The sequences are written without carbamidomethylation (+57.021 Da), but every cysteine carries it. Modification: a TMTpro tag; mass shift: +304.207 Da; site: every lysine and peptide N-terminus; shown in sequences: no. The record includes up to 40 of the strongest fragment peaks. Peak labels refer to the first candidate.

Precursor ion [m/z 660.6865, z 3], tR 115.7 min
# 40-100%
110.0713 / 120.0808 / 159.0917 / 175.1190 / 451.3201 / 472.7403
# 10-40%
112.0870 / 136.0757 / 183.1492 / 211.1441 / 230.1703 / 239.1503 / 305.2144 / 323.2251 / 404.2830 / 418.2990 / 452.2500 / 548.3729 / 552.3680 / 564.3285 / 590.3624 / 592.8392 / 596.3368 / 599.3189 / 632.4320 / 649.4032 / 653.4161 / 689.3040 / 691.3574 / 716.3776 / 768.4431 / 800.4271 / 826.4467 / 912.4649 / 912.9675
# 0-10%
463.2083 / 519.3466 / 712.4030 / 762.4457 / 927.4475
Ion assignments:
| m/z | ion |
|---|---|
| 112.0870 | Imm-R-NH3 |
| 120.0808 | Imm-F |
| 159.0917 | Imm-W |
| 175.1190 | y1 |
| 305.2144 | cleaved tag |
| 404.2830 | b1 |
| 463.2083 | y3 |
| 472.7403 | y7++ |
| 590.3624 | b2 |
| 689.3040 | y5 |
| 927.4475 | y7-NH3 |
Candidate peptides:
1) VWALFDVRPECQR, 99%
PTMs: only the fixed ones
Molecular formula: C83[13C]7H139N23[15N]2O23S
Share of listed intensity explained: 40%
Bonds covered: 6 of 12
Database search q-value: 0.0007
Protein: E3 ubiquitin-protein ligase UHRF2 (UHRF2, Q96PU4)
Organism: Homo sapiens
Neutral mass: 1979.038 Da
Order not fixed by the main ion series: A3-D6, V7-R8, P9-E10, C11-Q12

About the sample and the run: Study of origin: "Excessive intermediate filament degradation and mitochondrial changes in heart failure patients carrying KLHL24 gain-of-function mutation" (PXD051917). The specimen is from Homo sapiens. Proteins were proteolysed with trypsin. Spectra were recorded on Orbitrap Exploris 480 using HCD fragmentation.